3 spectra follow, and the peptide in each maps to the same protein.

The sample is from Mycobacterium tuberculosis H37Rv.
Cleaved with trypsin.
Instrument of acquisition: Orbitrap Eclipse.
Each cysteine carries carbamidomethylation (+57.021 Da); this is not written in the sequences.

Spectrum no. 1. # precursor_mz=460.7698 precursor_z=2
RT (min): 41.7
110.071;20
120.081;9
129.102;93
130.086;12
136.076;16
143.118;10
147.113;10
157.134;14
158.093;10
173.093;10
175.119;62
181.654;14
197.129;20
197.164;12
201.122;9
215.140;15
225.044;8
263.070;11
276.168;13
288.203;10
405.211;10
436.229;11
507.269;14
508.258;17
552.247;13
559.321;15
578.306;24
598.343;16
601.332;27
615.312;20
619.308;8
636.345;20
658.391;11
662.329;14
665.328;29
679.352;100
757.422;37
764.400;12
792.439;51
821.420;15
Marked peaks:
120.081 → Imm-F
158.093 → y1-NH3
175.119 → y1
436.229 → y4
507.269 → y5
578.306 → y6
662.329 → y7-NH3
679.352 → y7
792.439 → y8
Candidates, best first:
1) KLTAAGFGR (high)

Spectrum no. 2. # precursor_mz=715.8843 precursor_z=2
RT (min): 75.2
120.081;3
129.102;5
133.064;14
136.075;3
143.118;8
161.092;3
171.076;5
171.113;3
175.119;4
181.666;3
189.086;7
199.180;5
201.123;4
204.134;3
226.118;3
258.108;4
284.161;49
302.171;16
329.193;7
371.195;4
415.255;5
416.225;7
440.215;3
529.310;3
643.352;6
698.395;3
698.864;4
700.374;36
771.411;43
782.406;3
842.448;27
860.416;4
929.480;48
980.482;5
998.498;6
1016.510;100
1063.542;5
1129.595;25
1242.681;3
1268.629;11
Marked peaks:
161.092 → a2
171.076 → b2-H2O
175.119 → y1
189.086 → b2
201.123 → int(SL)
284.161 → b3-H2O
302.171 → b3
329.193 → y3
415.255 → b4
416.225 → y4
529.310 → y5
643.352 → y6
700.374 → y7
771.411 → y8
842.448 → y9
929.480 → y10
1016.510 → y11
1129.595 → y12
1242.681 → y13
Candidates, best first:
1) TSLLSSAAGNLSGPR (high)

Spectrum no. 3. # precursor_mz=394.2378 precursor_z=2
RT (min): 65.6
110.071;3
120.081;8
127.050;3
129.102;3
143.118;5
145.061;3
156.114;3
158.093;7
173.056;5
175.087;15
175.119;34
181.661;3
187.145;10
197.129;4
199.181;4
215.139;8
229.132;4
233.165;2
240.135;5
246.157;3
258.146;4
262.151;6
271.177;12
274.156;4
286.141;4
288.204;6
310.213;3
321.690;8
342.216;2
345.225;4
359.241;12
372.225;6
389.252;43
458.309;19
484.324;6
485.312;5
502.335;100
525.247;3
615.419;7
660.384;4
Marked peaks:
145.061 → a2
158.093 → y1-NH3
173.056 → b2
175.119 → y1
187.145 → int(IT-CO)
197.129 → int(IT-H2O)
215.139 → int(IT)
258.146 → a3
271.177 → y2-NH3
286.141 → b3
288.204 → y2
372.225 → y3-NH3
389.252 → y3
484.324 → y4-H2O
485.312 → y4-NH3
502.335 → y4
615.419 → y5
Candidates, best first:
1) DGIITLR (high)

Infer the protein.
Serine/threonine-protein kinase PknB (pknB, P9WI81).

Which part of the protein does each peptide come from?
TSLLSSAAGNLSGPR (294-308), KLTAAGFGR (443-451), DGIITLR (617-623).

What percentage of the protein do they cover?
5% coverage, from 31 of 626 residues.